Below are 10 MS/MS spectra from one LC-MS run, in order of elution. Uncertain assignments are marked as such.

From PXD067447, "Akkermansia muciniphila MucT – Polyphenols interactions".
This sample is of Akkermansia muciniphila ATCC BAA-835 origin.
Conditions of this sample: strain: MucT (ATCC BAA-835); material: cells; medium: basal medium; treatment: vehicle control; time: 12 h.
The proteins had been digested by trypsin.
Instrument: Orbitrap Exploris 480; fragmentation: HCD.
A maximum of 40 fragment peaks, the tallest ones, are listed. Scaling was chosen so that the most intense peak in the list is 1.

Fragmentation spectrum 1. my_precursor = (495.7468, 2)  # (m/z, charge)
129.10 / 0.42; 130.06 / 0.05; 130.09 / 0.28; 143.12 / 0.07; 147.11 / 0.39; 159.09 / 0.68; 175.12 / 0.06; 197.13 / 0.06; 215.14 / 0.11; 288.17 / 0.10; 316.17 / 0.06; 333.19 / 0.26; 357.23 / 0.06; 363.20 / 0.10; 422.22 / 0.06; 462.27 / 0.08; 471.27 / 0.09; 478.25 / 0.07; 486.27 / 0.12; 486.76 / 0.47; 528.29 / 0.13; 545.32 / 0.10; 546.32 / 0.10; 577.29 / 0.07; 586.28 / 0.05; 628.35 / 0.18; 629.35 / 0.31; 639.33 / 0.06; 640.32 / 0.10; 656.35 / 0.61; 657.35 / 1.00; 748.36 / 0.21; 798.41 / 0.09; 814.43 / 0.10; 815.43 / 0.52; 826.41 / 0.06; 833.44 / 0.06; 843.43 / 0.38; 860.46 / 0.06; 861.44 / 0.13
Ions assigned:
  175.12 y1
  363.20 y3
  462.27 y4
  577.29 y5
  748.36 y7
  861.44 y8
  843.43 y8-H2O
  422.22 y8-H2O++
  215.14 a2
Sequence: ELGNDVTSR (confident)
Likely also present: RSLNGQWK/2 at m/z 494.77, with y1 147.11, y2 333.19, b3 357.23, b4 471.27, b5 528.29, b6 656.35

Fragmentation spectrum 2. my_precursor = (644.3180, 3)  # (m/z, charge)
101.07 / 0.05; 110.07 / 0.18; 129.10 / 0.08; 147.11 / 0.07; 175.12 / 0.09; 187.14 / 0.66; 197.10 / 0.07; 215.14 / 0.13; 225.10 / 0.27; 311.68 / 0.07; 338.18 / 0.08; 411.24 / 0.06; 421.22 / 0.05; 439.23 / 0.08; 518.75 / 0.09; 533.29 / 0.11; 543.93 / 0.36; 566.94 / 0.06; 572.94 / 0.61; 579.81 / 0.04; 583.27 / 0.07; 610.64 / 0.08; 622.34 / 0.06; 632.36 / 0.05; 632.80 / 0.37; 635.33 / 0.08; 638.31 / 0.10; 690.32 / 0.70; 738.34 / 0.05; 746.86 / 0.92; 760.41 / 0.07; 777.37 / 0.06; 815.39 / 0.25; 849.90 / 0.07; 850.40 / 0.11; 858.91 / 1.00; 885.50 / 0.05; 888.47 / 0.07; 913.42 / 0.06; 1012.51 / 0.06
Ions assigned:
  175.12 y1
  622.34 y5
  311.68 y5++
  518.75 y9++
  583.27 y10++
  632.80 y11++
  690.32 y12++
  746.86 y13++
  815.39 y14++
  543.93 y14+++
  858.91 y15++
  572.94 y15+++
  610.64 y16+++
  215.14 b2
  439.23 b4
  777.37 y7-NH3
  738.34 y13-NH3++
  849.90 y15-H2O++
  421.22 b4-H2O
  187.14 a2
  411.24 a4
  638.31 p-H2O+++
  197.10 internal SH-CO
  225.10 internal SH
  338.18 internal ISH
  101.07 Imm-Q
  110.07 Imm-H
  850.40 y15-H2O++ iso1
Sequence: TISHLDVENQGDRYGAR (confident)

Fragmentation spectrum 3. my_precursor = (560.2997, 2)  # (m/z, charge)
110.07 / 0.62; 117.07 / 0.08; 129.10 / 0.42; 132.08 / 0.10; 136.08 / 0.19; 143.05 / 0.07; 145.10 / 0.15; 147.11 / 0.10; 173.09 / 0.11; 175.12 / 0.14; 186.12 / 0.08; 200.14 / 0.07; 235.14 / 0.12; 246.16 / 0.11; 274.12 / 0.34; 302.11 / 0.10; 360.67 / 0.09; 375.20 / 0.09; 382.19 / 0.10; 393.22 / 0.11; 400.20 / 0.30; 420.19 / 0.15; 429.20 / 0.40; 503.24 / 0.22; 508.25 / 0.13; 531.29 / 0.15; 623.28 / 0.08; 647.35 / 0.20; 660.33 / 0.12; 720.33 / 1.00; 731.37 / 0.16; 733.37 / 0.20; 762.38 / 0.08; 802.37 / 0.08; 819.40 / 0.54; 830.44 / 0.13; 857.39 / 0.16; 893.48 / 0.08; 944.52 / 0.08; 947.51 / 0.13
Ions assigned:
  147.11 y1
  733.37 y6
  947.51 y8
  173.09 b2
  129.10 y1-H2O
  145.10 a2
Sequence: TATLTDEQLK (probable)
Likely also present: GSGDRYGQNSSGKLVAEGVEAR/4 at m/z 560.03, with y1 175.12, y2 246.16, y3 375.20, y5 531.29, y6 660.33, y7 731.37, y8 830.44

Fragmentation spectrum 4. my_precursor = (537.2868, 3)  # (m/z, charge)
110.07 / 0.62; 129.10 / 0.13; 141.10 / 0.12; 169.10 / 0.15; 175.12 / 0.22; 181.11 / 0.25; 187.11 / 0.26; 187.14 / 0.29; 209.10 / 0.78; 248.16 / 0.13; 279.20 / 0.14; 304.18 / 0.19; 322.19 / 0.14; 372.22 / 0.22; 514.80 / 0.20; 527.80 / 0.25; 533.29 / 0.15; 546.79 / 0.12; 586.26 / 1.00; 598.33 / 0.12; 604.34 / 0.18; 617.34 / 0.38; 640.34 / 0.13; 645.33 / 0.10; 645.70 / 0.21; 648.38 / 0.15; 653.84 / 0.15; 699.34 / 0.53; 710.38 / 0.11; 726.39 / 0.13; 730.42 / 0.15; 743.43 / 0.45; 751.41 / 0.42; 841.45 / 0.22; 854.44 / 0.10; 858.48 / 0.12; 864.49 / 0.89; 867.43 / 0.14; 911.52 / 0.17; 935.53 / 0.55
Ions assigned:
  248.16 y2
  533.29 y5
  743.43 y7
  372.22 y7++
  911.52 y9
  586.26 b5
  699.34 b6
  867.43 b8
  129.10 y1-H2O
Sequence: RANEDIPAPLAVDTK (probable)

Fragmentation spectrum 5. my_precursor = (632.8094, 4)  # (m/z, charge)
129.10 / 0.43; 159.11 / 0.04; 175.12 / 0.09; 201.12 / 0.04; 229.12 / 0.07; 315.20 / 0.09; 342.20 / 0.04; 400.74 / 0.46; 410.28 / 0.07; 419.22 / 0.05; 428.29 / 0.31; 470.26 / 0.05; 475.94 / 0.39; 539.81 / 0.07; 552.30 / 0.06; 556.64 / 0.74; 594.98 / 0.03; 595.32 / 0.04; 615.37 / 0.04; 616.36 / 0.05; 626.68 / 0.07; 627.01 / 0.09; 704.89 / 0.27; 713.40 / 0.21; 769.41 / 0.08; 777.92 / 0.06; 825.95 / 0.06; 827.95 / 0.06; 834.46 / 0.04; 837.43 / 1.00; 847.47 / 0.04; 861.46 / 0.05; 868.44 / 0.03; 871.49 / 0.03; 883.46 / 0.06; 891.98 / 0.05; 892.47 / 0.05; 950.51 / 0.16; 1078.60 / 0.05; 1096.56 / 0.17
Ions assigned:
  129.10 y1-H2O
Sequence: SAGVEPDELDAILLTHEHADHMK (possible)
Likely also present: SVKIPFSMSLR/2 at m/z 632.86, with y1 175.12, b3 315.20, b4 428.29, y7 837.43, y8 950.51, y9 1078.60

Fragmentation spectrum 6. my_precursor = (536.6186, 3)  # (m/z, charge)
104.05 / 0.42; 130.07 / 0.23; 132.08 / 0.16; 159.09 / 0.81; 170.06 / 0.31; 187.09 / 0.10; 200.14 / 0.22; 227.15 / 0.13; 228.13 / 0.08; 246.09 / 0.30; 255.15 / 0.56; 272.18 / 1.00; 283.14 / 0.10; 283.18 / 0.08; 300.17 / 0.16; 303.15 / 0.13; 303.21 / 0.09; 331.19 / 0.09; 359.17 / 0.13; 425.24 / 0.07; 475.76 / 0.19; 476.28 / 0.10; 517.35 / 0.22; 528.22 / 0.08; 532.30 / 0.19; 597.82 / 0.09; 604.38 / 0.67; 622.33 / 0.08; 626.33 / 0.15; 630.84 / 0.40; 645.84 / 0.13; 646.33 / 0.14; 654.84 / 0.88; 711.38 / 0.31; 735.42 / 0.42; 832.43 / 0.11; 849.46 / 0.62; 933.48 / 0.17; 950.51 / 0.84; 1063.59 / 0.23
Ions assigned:
  303.21 y2
  517.35 y4
  604.38 y5
  735.42 y6
  849.46 y7
  425.24 y7++
  950.51 y8
  475.76 y8++
  1063.59 y9
  532.30 y9++
  597.82 y10++
  626.33 y11++
  654.84 y12++
  711.38 y13++
  300.17 b2
  832.43 y7-NH3
  933.48 y8-NH3
  645.84 y12-H2O++
  646.33 y12-NH3++
  272.18 a2
  228.13 internal LGG
  246.09 internal NM
  359.17 internal LGGM
  104.05 Imm-M
  159.09 Imm-W
Sequence: WLGGMLTNMSTIRK (confident)

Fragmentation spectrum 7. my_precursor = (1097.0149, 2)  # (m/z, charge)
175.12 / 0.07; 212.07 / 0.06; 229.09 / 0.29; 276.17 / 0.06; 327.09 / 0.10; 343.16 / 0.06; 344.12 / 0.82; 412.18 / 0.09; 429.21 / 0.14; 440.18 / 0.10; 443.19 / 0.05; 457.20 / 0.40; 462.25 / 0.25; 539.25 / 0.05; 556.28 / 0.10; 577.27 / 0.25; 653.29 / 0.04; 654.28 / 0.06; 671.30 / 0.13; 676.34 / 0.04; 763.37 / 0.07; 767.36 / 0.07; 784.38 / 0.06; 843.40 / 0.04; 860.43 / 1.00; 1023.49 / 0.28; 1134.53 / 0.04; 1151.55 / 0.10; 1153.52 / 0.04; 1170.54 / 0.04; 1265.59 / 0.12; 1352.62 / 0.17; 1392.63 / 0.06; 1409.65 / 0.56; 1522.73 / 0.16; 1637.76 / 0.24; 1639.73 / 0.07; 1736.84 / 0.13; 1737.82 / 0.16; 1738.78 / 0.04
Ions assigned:
  175.12 y1
  276.17 y2
  462.25 y3
  577.27 y4
  676.34 y5
  763.37 y6
  860.43 y7
  1023.49 y8
  1151.55 y9
  1265.59 y10
  1352.62 y11
  1409.65 y12
  1522.73 y13
  1637.76 y14
  1736.84 y15
  229.09 b2
  344.12 b3
  457.20 b4
  556.28 b5
  671.30 b6
  784.38 b7
  1170.54 b11
  843.40 y7-NH3
  1134.53 y9-NH3
  1392.63 y12-NH3
  212.07 b2-NH3
  327.09 b3-NH3
  440.18 b4-NH3
  539.25 b5-NH3
  653.29 b6-H2O
  654.28 b6-NH3
  767.36 b7-NH3
  1153.52 b11-NH3
  429.21 a4
  343.16 internal NDI
Sequence: NNDIVDLGSNQYPSVDWTR (confident)

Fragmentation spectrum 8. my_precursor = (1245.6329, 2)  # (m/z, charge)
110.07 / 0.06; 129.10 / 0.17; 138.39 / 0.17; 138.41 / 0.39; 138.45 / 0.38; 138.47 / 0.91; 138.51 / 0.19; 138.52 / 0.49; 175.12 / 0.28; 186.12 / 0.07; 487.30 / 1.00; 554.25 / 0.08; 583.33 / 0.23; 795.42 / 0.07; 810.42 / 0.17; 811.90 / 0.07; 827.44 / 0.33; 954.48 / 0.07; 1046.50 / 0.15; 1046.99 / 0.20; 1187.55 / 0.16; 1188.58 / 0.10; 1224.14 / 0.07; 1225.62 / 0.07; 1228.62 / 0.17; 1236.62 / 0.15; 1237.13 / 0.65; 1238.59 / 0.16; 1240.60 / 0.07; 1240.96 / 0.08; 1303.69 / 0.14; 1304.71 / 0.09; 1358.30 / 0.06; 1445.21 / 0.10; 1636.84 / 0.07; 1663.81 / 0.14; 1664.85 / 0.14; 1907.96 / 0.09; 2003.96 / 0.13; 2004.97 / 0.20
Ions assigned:
  175.12 y1
  487.30 y4
  827.44 y7
  1303.69 y11
  1907.96 y17
  954.48 y17++
  583.33 b6
  1187.55 b12
  1663.81 b16
  2003.96 b19
  810.42 y7-NH3
  129.10 a2
  186.12 a3
  1236.62 p-H2O++
  1237.13 p-NH3++
  554.25 internal PQDNV
  2004.97 b19 iso1
Sequence: GVGVNRPGCFAEYLSIPQDNVVR (possible)

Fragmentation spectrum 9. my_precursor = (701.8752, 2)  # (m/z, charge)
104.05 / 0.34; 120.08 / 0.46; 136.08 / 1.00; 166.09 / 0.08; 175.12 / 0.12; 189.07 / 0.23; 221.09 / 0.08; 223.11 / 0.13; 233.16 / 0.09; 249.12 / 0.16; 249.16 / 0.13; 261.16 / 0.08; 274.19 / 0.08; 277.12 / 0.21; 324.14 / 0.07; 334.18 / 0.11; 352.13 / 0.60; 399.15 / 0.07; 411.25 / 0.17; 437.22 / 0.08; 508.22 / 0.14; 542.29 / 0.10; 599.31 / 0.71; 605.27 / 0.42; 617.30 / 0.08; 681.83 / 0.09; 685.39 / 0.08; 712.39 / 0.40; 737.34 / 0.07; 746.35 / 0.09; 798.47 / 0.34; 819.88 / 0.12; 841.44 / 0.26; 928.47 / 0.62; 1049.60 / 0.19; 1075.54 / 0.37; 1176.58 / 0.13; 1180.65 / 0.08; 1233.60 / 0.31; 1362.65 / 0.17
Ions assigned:
  166.09 y1
  223.11 y2
  508.22 y5
  605.27 y6
  685.39 b7
  798.47 b8
  1049.60 b11
  1180.65 b12
  928.47 y9-H2O
  104.05 Imm-M
  120.08 Imm-F
Sequence: KLTGGLDLPPGMGF (probable)
Likely also present: MGYLFEEGTFSEIGMHVR/3 at m/z 701.66, with y1 175.12, b2 189.07, y2 274.19, b3 352.13, y3 411.25, y4 542.29, y5 599.31, y6 712.39, y7 841.44, y9 1075.54, y10 1176.58, y11 1233.60, y12 1362.65

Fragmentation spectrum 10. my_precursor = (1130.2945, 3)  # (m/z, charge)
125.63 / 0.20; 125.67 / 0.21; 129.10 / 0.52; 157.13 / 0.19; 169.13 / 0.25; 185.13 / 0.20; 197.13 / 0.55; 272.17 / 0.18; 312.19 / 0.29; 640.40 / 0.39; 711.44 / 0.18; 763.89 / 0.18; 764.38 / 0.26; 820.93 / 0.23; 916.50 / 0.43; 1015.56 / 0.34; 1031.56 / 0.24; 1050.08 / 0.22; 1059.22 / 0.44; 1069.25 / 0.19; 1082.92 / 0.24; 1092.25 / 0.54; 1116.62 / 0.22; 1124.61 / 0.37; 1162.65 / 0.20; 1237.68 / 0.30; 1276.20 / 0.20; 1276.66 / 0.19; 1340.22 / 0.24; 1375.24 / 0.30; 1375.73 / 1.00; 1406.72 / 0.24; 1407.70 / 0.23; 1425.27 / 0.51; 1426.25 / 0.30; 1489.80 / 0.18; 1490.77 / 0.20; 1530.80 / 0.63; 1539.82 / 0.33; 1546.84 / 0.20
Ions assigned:
  272.17 y2
  916.50 y8
  1015.56 y9
  1406.72 y12
  1375.24 y24++
  185.13 b2
  640.40 b6
  711.44 b7
  312.19 b6-NH3++
  157.13 a2
  1124.61 p-NH3+++
Sequence: AIIDKVAQQVFEEKGVKVDYLVGTMIEIPR (possible)